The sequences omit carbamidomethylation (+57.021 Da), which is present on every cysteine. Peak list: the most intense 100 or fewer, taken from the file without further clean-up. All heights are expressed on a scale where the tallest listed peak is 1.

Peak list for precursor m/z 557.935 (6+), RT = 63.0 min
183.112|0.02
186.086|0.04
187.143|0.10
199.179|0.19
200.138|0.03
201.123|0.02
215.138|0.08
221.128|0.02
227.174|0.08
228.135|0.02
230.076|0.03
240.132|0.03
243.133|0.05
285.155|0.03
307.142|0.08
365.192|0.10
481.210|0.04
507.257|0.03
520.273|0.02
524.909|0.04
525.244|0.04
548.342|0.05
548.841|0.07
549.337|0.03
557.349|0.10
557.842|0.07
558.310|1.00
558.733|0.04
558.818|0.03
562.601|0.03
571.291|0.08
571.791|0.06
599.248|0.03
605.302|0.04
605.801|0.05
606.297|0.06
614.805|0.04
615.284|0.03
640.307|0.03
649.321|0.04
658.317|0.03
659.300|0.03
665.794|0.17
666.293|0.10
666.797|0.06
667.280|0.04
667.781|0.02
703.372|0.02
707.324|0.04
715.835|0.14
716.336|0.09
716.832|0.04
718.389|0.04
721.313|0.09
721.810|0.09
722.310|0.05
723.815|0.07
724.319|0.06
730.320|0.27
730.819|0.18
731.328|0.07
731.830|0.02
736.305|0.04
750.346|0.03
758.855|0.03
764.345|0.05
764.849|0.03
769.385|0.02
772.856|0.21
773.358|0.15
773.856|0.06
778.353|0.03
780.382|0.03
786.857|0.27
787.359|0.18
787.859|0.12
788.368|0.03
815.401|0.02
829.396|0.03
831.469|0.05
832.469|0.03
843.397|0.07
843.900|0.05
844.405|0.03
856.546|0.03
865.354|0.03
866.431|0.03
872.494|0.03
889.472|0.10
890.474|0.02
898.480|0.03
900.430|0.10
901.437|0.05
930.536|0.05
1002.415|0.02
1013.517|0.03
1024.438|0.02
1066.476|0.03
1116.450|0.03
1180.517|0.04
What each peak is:
int(VT-H2O)	183.112
int(TL-CO)	187.143
int(II-CO)	199.179
a2	200.138
int(VT)	201.123
int(TL)	215.138
int(II)	227.174
b2	228.135
int(DN)	230.076
int(IE)	243.133
y2	307.142
b3	365.192
b9(2+)	507.257
y12(3+)	524.909
y12(3+) 13C	525.244
y13(3+)	562.601
b10(2+)	571.291
b10(2+) 13C	571.791
y4	599.248
b11-H2O(2+)	605.801
b11-NH3(2+)	606.297
b11(2+)	614.805
b12-H2O(2+)	649.321
b12(2+)	658.317
y10(2+)	665.794
y10(2+) 13C	666.293
y10(2+) 13C2	666.797
b13-NH3(2+)	707.324
b13(2+)	715.835
b13(2+) 13C	716.336
b13(2+) 13C2	716.832
y11-H2O(2+)	721.313
y11-NH3(2+)	721.810
y11-NH3(2+) 13C	722.310
y11(2+)	730.320
y11(2+) 13C	730.819
y5	736.305
b14-NH3(2+)	764.345
b14-NH3(2+) 13C	764.849
b14(2+)	772.856
b14(2+) 13C	773.358
b14(2+) 13C2	773.856
y12-NH3(2+)	778.353
y12(2+)	786.857
y12(2+) 13C	787.359
y12(2+) 13C2	787.859
y12(2+) 13C3	788.368
b15(2+)	829.396
y13(2+)	843.397
y13(2+) 13C	843.900
y13(2+) 13C2	844.405
y6	865.354
b8	898.480
y7	1002.415
b9	1013.517
y8	1116.450
Top candidate: LNHPVTHVDQSSDNIIIETLNHEHYECK (very strong)
Modifications: only the fixed ones
Elemental formula: C143H220N42O49S
Cleavages seen: 19 of 27
From protein: Amine oxidase [flavin-containing] A (MAOA, P21397)
Residues: 240-267
Organism: Homo sapiens
Measured neutral mass: 3341.566 Da
Order not shown by the fragments: L1-N2, P4-V8, T19-L20, Y25-E26, C27-K28

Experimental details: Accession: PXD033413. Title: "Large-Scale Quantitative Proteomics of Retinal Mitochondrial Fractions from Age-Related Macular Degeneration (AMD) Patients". Organism(s): Homo sapiens. Conditions of this sample: material: retinal pigment epithelium, organelle-enriched fraction; clinical group: early AMD (Minnesota Grading System stage 2). The peptides come from proteins digested with trypsin. Mass spectrometer: Orbitrap Fusion Lumos.